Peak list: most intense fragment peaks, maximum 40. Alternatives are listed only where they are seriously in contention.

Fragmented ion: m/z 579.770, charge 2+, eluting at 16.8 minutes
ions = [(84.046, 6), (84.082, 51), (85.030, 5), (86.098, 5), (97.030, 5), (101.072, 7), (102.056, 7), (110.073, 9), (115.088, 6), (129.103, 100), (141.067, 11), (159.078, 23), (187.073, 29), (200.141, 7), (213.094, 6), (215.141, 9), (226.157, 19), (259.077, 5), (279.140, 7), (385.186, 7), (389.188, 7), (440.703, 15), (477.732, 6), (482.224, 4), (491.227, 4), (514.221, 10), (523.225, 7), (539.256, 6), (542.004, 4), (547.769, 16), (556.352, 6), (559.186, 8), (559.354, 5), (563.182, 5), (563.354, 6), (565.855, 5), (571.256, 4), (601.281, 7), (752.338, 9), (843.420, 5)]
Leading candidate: GEENKGHQM[Oxidation]L (confidence 0.99)
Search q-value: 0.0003
Protein: Calcium homeostasis endoplasmic reticulum protein (CHERP, Q8IWX8)
Protein positions: 840-849
Precursor neutral mass: 1157.525 Da
Order taken from the database: G1-E2, N4-K5, G6-H7
Peak annotations: y2 279.14, y5 601.28, y7 843.42, b2 187.07, b7 752.34, b8 2+ 440.70, b9 2+ 514.22, y2-CH4SO 215.14, y3-H2O 389.19, y8-H2O 2+ 477.73, a2 159.08, precursor-CH4SO 2+ 547.77, precursor-NH3 2+ 571.26, imm(E-H2O) 84.05, imm(K-NH3) 84.08, imm(L/I) 86.10, imm(Q) 101.07, imm(E) 102.06, imm(H) 110.07

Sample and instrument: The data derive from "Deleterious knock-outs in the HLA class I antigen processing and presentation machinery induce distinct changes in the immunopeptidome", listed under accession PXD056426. organism=Homo sapiens. Sample details: strain: HAP1; material: cultured cells; extract: HLA class I immunopeptides (W6/32 immunoprecipitation). Measurement was carried out with no protease digestion. Peptides were fragmented with HCD and the spectra were recorded on Q Exactive HF.